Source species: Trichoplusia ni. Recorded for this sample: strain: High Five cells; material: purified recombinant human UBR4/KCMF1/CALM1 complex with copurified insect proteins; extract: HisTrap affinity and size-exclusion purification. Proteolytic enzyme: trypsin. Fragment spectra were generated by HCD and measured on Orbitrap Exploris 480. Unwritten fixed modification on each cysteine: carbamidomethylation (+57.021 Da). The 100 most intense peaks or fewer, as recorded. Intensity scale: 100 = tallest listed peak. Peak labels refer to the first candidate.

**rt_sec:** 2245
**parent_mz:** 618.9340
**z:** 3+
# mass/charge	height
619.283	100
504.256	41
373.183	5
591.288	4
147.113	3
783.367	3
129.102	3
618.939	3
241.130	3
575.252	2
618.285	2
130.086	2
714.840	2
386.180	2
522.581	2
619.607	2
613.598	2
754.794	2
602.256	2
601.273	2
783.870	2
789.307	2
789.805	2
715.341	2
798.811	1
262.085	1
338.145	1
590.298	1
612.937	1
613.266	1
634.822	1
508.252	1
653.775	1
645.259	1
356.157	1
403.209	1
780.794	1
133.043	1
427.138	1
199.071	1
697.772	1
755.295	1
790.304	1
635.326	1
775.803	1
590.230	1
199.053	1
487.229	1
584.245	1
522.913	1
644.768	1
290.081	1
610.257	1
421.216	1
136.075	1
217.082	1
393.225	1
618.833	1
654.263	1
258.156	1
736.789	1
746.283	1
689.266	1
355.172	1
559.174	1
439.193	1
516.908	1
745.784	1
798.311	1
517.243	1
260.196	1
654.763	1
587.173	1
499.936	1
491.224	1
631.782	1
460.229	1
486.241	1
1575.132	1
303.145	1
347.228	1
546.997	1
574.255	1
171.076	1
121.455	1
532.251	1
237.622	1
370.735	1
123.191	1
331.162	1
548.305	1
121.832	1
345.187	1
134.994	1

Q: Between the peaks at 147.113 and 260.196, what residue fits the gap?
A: Observed difference: 113.083. Matching residue: leucine or isoleucine (L/I). Residue mass: 113.084.

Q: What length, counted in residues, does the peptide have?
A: Its length is 15 residues.

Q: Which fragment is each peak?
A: 147.113: y(1), 260.196: y(2), 347.228: y(3), 548.305: y(5), 634.822: y(11)^2, 714.840: y(12)^2, 783.367: y(13)^2, 522.581: y(13)^3, 290.081: b(2), 427.138: b(3), 587.173: b(4), 590.230: b(9)^2, 654.263: b(10)^2, 697.772: b(11)^2, 754.794: b(12)^2, 798.311: b(13)^2, 129.102: y(1)-H2O, 130.086: y(1)-NH3, 689.266: b(11)-NH3^2, 745.784: b(12)-H2O^2, 746.283: b(12)-NH3^2, 789.307: b(13)-H2O^2, 133.043: a(1), 262.085: a(2), 559.174: a(4), 612.937: prec-H2O^3, 618.939: prec^3, 522.913: y(13)^3 isotope, 613.266: prec-H2O^3 isotope, 613.598: prec-H2O^3 2nd isotope, 635.326: y(11)^2 isotope, 654.763: b(10)^2 isotope, 715.341: y(12)^2 isotope, 755.295: b(12)^2 isotope, 783.870: y(13)^2 isotope, 789.805: b(13)-H2O^2 isotope, 790.304: b(13)-H2O^2 2nd isotope

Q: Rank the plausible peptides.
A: CEHCGMRFTQSNSLK, strong, 90%